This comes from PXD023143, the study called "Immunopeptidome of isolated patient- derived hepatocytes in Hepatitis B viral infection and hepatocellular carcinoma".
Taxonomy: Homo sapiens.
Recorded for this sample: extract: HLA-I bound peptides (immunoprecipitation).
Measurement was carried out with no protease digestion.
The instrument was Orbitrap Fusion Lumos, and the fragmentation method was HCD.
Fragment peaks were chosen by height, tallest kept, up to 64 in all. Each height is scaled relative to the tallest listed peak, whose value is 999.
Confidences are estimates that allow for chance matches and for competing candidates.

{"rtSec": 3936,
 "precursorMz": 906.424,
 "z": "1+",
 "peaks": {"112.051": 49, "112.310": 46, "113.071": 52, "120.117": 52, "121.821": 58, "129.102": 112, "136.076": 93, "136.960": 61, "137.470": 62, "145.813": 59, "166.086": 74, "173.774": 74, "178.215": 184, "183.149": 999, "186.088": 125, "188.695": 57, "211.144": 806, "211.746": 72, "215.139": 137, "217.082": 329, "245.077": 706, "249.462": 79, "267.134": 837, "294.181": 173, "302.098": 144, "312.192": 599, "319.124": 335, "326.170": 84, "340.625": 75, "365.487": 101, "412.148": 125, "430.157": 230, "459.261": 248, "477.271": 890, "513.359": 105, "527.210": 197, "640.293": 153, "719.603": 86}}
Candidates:
1. DEGQPITF | 99%
Modifications: none
Elemental formula: C40H59N9O15
Calculated monoisotopic mass: 905.4131 Da
Share of listed intensity explained: 78%
Backbone bonds with an ion: 6 of 7
Neutral mass: 905.417 Da
Residues whose order the peaks leave open: D1-E2
Ion assignments: y1 (166.086) | y2 (267.134) | y4 (477.271) | b2 (245.077) | b3 (302.098) | b4 (430.157) | b5 (527.210) | b6 (640.293) | y4-H2O (459.261) | b4-H2O (412.148) | a2 (217.082) | int(PI-CO) (183.149) | int(GQ) (186.088) | int(PI) (211.144) | int(IT) (215.139) | int(PIT-H2O) (294.181) | int(PIT) (312.192)